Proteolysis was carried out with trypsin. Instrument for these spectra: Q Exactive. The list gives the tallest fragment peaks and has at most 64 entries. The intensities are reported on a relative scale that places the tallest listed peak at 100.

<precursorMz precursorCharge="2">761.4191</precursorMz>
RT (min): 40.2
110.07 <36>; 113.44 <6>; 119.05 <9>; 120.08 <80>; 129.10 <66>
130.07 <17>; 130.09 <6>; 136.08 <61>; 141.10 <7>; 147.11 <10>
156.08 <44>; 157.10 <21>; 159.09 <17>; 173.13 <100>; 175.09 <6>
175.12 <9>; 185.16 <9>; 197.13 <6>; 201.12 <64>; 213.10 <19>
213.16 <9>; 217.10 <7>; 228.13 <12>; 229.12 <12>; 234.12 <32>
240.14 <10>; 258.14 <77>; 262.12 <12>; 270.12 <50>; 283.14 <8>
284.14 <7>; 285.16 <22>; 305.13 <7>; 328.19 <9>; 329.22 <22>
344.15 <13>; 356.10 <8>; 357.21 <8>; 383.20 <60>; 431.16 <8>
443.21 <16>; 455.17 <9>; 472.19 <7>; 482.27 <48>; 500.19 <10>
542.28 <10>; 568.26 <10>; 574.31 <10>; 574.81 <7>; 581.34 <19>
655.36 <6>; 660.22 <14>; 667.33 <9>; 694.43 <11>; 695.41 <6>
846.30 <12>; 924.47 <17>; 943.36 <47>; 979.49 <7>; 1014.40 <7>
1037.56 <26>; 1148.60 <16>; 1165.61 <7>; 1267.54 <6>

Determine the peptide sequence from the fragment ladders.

The precursor at m/z 761.4191, charge 2+, has a neutral mass of 1520.824 Da.

The y ladder begins at 19.018 (water plus a proton) and is read from the C-terminus:
y1 156.08: +137.06 = H
y2 213.10: +57.02 = G
y3 270.12: +57.02 = G
y4 383.20: +113.08 = L/I
y5 482.27: +99.07 = V
y6 581.34: +99.07 = V
y7 694.43: +113.09 = L/I
y9 924.47: +230.04 = tentatively D + D
y10 1037.56: +113.09 = L/I
y11 1165.61: +128.05 = Q
Going from the last y ion to the whole peptide (MH+): 356.22 = a gap, left open

b ions: N-terminus first, starting mass one proton (1.007):
b2 201.12: +200.11 = perhaps L/I + S, or T + V (order unknown)
b3 258.14: +57.02 = G
b4 357.21: +99.07 = V

Result: [200.11]GVQL[230.04]LVVLGGH, incomplete where a mass is shown. Each L may be isoleucine.

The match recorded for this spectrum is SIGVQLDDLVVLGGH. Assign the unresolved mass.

200.11 = SI (calculated 200.116)
230.04 = DD (calculated 230.054)
Peptide mass: 1520.820 Da (calculated).

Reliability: near certain, 99%
Interpreted peaks: 156.08 y1, 213.10 y2, 270.12 y3, 383.20 y4, 482.27 y5, 581.34 y6, 694.43 y7, 924.47 y9, 1037.56 y10, 1165.61 y11, 201.12 b2, 258.14 b3, 357.21 b4, 1148.60 y11-NH3, 574.31 y11-H2O^2, 240.14 b3-H2O, 173.13 a2, 329.22 a4, 129.10 internal GV-CO, 157.10 internal GV, 185.16 internal LV-CO, 213.16 internal LV, 228.13 internal VQ, 229.12 internal LD, 285.16 internal GVQ, 328.19 internal DLV, 344.15 internal LDD, 443.21 internal DDLV, 110.07 H immonium